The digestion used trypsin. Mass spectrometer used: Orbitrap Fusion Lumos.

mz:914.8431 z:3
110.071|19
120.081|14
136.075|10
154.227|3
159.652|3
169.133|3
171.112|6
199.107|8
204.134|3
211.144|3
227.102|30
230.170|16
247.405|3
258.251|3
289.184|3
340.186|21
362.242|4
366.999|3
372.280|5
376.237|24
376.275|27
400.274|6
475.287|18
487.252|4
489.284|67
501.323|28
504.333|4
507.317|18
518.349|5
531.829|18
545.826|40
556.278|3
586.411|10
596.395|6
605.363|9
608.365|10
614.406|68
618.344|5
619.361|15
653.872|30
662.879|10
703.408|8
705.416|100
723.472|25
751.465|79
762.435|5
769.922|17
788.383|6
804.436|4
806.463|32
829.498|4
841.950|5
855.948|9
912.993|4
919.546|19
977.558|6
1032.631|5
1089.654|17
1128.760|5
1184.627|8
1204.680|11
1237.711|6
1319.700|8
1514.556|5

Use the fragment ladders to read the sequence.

Precursor neutral mass is 2741.507 Da (m/z 914.8431, charge state 3+).

y ladder (C-terminus first), start = water + proton (19.018):
y1 376.275: +357.257 = K(+229.16)
y2 507.317: +131.042 = M
y3 608.365: +101.048 = T
y4 705.416: +97.051 = P
y5 806.463: +101.047 = T
y6 919.546: +113.083 = L/I
y7 1032.631: +113.085 = L/I
y8 1089.654: +57.023 = G
y9 1204.680: +115.026 = maybe D
y10 1319.700: +115.020 = D
Beyond the last y ion, up to the whole peptide (MH+): 1422.81 = an unresolved gap

From the N-terminus, the b series, with one proton (1.007) as its origin:
b2 400.274: +399.267 = possibly A + V, or G + L/I, after taking off the terminal +229.16 (order not shown)
b3 501.323: +101.049 = T
b4 614.406: +113.083 = L/I
b5 751.465: +137.059 = H
b7 977.558: +226.093 = possibly E + P (order not shown)
b9 1237.711: +260.153 = possibly F + L/I (order not shown)

Across the two ladders, b 1237.711 to the complement of y 1319.700: 186.11 = possibly S + V (order not shown)

The steps fix [gap 399.267]TLH[gap 226.093][gap 260.153][gap 186.11]D[gap 115.026]GLLTPTMK(+229.16), where a mass stands for residues that they leave open. Read L as L or I.

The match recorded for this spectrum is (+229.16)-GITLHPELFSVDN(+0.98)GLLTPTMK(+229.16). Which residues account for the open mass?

The gap of 399.267 is (+229.16)-GI, calculated 399.268.
The gap of 226.093 is PE, calculated 226.095.
The gap of 260.153 is LF, calculated 260.152.
The gap of 186.11 is SV, calculated 186.100.
The gap of 115.026 is N(+0.98), calculated 115.027.
Its calculated mass is 2741.508 Da, and the precursor gives 2741.507.

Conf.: almost certain
Fragment matches:
705.42	y4+
751.47	b5+
614.41	b4+
489.28	b7++
545.83	b8++
806.46	y5+
653.87	b10-H2O++
227.10	int PE
501.32	b3+
376.28	y1+
723.47	a5+
376.24	b5++
340.19	int PEL
110.07	imm. H
919.55	y6+
507.32	y2+
769.92	b12++
1089.65	y8+
230.17	intact tag
619.36	b9++
120.08	imm. F
1204.68	y9+
608.37	y3+
586.41	a4+
662.88	b10++
855.95	b14++
1319.70	y10+
703.41	b11-H2O++
199.11	int TP
596.40	b4-H2O+
400.27	b2+
171.11	int GL
977.56	b7+
1237.71	b9+
372.28	a2+
1032.63	y7+
487.25	int PELF